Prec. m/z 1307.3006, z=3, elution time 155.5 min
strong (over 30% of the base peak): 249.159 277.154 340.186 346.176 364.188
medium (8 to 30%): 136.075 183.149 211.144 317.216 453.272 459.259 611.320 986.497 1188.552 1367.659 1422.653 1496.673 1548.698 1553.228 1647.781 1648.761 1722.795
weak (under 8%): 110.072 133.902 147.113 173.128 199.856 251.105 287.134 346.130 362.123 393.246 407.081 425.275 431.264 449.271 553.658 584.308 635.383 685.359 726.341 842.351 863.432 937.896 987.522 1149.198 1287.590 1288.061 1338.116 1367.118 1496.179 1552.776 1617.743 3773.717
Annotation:
147.113 → y1
317.216 → y3
611.320 → y5
726.341 → y6
986.497 → y8
1188.552 → y10
1548.698 → y13
1287.590 → y22++
1338.116 → y23++
1496.179 → y26++
277.154 → b2
364.188 → b3
1647.781 → b15
3773.717 → b33
346.176 → b3-H2O
459.259 → b4-H2O
249.159 → a2
183.149 → int. IP-CO
211.144 → int. IP
287.134 → int. QGT
340.186 → int. PLE
453.272 → int. IPLE
584.308 → int. PLEIM
110.072 → imm. H
136.075 → imm. Y
Possible peptides:
* IYSIPLEIMQGTGDELFDHIVSC(cam)ISDFLDYMGIK	90%
Elemental formula: C177H271N39O55S3
Monoisotopic mass: 3918.8770 Da
Precursor mass error: +0.8 ppm
Explained intensity: 69%
Bond coverage: 13 of 33
Species: Mus musculus
Neutral mass: 3918.880 Da
Residues whose order the peaks leave open: I1-Y2, I4-I8, M9-G11, G13-E15, L16-V21, S22-I24, S25-D26, F27-L28, Y30-M31, G32-I33

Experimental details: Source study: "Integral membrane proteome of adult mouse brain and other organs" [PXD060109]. Source organism: Mus musculus. Recorded for this sample: genotype: wild type; material: heart; extract: integral membrane fraction (carbonate-extracted); time: adult. Proteins were cut into peptides with trypsin.